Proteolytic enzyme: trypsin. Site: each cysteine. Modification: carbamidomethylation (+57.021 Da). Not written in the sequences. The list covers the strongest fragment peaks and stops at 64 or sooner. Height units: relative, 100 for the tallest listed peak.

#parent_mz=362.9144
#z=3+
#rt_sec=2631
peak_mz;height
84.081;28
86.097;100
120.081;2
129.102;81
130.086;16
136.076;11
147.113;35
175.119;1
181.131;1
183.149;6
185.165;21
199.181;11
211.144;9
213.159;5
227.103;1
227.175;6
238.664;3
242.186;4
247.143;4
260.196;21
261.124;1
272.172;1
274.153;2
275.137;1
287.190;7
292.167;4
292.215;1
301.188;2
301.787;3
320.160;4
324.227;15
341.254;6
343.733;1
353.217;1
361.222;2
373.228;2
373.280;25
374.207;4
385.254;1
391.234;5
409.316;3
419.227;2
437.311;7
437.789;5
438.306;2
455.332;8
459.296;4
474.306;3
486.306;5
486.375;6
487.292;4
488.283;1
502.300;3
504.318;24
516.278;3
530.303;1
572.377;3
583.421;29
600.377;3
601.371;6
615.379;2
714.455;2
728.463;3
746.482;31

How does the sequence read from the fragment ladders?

The neutral mass of the precursor (m/z 362.9144, 3+) is 1085.721 Da.

y ladder, starting at 19.018 for water plus a proton, read from the C-terminus:
y1 147.113: +128.095 = K
y2 260.196: +113.083 = L/I
y3 373.280: +113.084 = L/I
y5 583.421: +210.141 = a gap that fits L/I + P (order open)
y6 746.482: +163.061 = Y
MH+ - last y ion: 340.25 = unidentified residues

b series, N-terminal end first, starting from the mass of a proton (1.007):
b2 213.159: +212.152 = a gap that fits L/I + V (order open)
b3 341.254: +128.095 = K
b4 504.318: +163.064 = Y
b5 601.371: +97.053 = P
b6 714.455: +113.084 = L/I
The gap from the last b ion to the whole peptide (MH+, less water) is 354.26, which corresponds to unidentified residues

These steps get as far as [gap 212.152]KYPLLLK, leaving the gaps open. Any L could be I.

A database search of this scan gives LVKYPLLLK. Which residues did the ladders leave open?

212.152 = LV (calculated 212.152)
Peptide mass: 1085.721 Da (calculated).

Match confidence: 99%
Peak annotations:
  86.097 L/I immonium
  129.102 y1-18
  147.113 y1
  746.482 y6
  583.421 y5
  84.081 K-17 immonium
  373.280 y3
  504.318 b4
  185.165 a2
  260.196 y2
  130.086 y1-17
  324.227 b3-17
  199.181 internal LL-28
  136.076 Y immonium
  211.144 internal PL
  437.311 internal PLLL
  601.371 b5
  227.175 internal LL
  183.149 internal PL-28
  341.254 b3
  213.159 b2
  437.789 y7^2+
  391.234 internal VKY
  486.306 b4-18
  374.207 internal YPL
  242.186 y2-18
  487.292 b4-17
  292.167 internal KY
  502.300 internal KYPL
  301.188 b5^2+
  714.455 b6
  261.124 internal YP
  292.215 y5^2+
  488.283 internal VKYP